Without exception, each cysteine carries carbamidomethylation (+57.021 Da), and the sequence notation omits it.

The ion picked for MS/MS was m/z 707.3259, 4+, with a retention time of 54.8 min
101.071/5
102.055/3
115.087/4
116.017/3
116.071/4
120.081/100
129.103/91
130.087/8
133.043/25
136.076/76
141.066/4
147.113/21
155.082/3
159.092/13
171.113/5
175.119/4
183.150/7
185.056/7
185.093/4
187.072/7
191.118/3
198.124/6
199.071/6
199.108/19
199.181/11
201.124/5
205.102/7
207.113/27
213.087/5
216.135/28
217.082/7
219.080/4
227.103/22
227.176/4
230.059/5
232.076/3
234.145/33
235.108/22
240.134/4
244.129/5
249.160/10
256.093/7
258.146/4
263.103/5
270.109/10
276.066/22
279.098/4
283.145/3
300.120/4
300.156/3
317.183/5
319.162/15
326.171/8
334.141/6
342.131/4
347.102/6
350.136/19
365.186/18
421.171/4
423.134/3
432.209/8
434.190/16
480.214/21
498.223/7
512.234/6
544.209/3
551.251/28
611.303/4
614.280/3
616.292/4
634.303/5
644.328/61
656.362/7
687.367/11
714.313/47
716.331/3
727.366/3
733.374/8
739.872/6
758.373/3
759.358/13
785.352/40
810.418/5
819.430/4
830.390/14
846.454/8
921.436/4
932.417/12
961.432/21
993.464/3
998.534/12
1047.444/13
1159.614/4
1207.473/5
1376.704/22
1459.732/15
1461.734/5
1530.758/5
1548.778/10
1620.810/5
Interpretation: SKTDTTVLKDATDTAACDFAYADMSK
Est. probability: 0.99
Formula: C118H188N30O46S2
Matched intensity: 68%
Cleavages seen: 18 of 25
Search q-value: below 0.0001
From protein: BIG2 domain-containing protein (HMPREF9195_01118, A0AA87TEW6)
Protein positions: 523-548
Precursor neutral mass: 2825.274 Da
Ions assigned:
120.08,imm F
129.10,y1-H2O+
130.09,y1-NH3+
133.04,imm C(cam)
136.08,imm Y
147.11,y1+
187.07,int DA
198.12,b2-H2O+
199.07,int TD-H2O
199.11,b2-NH3+
201.12,int TV
207.11,int AY-CO
216.14,b2+
217.08,int TD
219.08,int MS
232.08,int AC
234.15,y2+
235.11,int AY
244.13,int KD
263.10,int DF
276.07,int CD
300.16,b3-NH3+
317.18,b3+
334.14,int DFA
347.10,int ACD
350.14,int YAD
365.19,y3+
421.17,int AYAD
423.13,int CDF
432.21,b4+
480.21,y4+
551.25,y5+
616.29,b6-H2O+
634.30,b6+
714.31,y6+
733.37,b7+
759.36,b21+++
785.35,y7+
810.42,b16++
846.45,b8+
932.42,y8+
1047.44,y9+
1207.47,y10+
1376.70,b13+
1459.73,b14-H2O+
1530.76,b15-H2O+
1548.78,b15+
Probable second peptide in the scan: LYKEGLLDPEMADPIDGDK (3+), giving y3+ 319.16, y4+ 434.19, y6+ 644.33, y8+ 830.39, y9+ 961.43

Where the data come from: Proteolysis: trypsin. Instrument = Q Exactive.